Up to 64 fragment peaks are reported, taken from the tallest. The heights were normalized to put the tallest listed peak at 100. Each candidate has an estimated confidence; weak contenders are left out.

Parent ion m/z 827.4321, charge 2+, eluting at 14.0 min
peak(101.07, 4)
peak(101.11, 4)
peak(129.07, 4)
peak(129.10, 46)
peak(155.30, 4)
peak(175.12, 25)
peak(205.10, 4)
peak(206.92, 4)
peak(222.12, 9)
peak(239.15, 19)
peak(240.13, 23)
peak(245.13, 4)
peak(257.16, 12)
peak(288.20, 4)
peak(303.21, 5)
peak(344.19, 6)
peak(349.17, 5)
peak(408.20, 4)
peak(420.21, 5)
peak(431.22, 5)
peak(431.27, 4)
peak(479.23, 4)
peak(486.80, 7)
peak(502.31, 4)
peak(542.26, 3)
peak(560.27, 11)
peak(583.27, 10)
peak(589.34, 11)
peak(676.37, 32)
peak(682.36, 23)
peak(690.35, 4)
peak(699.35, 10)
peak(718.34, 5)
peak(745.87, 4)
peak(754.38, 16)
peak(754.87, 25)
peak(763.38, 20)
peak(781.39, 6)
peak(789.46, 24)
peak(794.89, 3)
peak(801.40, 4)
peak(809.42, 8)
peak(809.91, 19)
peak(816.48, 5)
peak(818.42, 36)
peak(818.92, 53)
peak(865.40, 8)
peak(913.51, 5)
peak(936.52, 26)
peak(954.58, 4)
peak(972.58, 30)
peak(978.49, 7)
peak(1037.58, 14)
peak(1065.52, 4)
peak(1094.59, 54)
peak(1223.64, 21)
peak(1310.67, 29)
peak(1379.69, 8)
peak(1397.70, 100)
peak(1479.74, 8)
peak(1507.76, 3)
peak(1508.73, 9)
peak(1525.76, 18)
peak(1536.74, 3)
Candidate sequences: {"KQSSEGTFLSSAQKR": "99%"}
Mods: none
Elemental formula: C69H116N22O25
Mass error: +0.9 ppm
Intensity explained: 75%
Backbone bonds with an ion: 14 of 14
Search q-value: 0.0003
Source protein: Isoform 5 of TOM1-like protein 2 (TOM1L2, Q6ZVM7-5)
Position in protein: 368-382
Protein's organism: Homo sapiens
Observed mass: 1652.850 Da
Peak identities: 1397.70 y13, 1094.59 y10, 818.92 parent-NH3²⁺, 818.42 parent-H2O²⁺, 676.37 y6, 1310.67 y12, 936.52 y8, 754.87 y14-NH3²⁺, 175.12 y1, 789.46 y7, 240.13 b2-NH3, 1223.64 y11, 763.38 y14²⁺, 239.15 b2-H2O, 1525.76 y14, 754.38 y14-H2O²⁺, 1037.58 y9, 257.16 b2, 560.27 b5, 589.34 y5, 699.35 y13²⁺, 1508.73 y14-NH3, 1379.69 y13-H2O, 1479.74 b14, 865.40 b8, 978.49 b9, 344.19 b3, 303.21 y2, 718.34 b7, 431.22 b4, 101.11 a1, 101.07 immonium Q, 502.31 y4, 431.27 y3, 690.35 y13-H2O²⁺, 1065.52 b10, 542.26 b5-H2O, 1507.76 y14-H2O

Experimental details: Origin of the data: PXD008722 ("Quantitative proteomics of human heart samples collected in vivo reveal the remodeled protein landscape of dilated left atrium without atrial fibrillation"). Species sampled: Homo sapiens. Conditions of this sample: material: right atrium biopsy; clinical group: mitral valve regurgitation; fraction: 10. Cleavage enzyme: trypsin. Acquired on Q Exactive with HCD.